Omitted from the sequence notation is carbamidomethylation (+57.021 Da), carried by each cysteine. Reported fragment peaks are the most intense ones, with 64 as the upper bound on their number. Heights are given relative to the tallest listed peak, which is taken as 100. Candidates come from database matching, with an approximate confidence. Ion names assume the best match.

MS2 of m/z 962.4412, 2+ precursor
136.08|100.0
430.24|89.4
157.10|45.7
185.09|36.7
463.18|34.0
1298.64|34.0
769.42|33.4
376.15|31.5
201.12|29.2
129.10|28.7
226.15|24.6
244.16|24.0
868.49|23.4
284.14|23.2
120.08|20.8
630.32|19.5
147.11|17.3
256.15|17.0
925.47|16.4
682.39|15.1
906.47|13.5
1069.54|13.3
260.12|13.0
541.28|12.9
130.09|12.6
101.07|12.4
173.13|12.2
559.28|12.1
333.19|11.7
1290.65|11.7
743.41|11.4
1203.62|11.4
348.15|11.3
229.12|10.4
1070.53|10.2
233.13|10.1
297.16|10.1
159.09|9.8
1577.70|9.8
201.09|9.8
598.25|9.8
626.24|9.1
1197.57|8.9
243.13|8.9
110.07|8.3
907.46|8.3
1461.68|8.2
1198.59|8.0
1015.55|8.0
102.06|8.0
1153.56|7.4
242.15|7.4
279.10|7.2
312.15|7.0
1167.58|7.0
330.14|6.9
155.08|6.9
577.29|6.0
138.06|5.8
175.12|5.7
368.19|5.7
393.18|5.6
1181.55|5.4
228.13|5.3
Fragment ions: imm. Q (101.07); imm. E (102.06); y1-H2O (129.10); y1-NH3 (130.09); imm. Y (136.08); y1 (147.11); a2 (157.10); imm. W (159.09); b2 (185.09); AE internal (201.09); PW-CO internal (256.15); YD internal (279.10); PW internal (284.14); b3-H2O (330.14); y2 (333.19); b3 (348.15); PYD internal (376.15); YTQ internal (393.18); y3 (430.24); b4 (463.18); y4-H2O (541.28); y4 (559.28); a5 (598.25); b5 (626.24); y5 (630.32); y6 (743.41); y7 (906.47); y8 (1069.54); y10 (1298.64)
Candidate peptides:
* SPYDYTQYYLAEPWK [high]
Modified residues: none
Theoretical neutral mass: 1922.8727 Da
Intensity explained: 61%
Species: Danio rerio
Neutral mass: 1922.868 Da
Stretches of unproven order: S1-P2, T6-Q7

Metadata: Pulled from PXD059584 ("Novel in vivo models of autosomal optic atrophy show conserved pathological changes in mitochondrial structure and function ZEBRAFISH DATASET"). The origin of the sample is Danio rerio. Digest: trypsin. Which instrument? Q Exactive. The software merged each recognised isotope cluster into one peak at charge 1.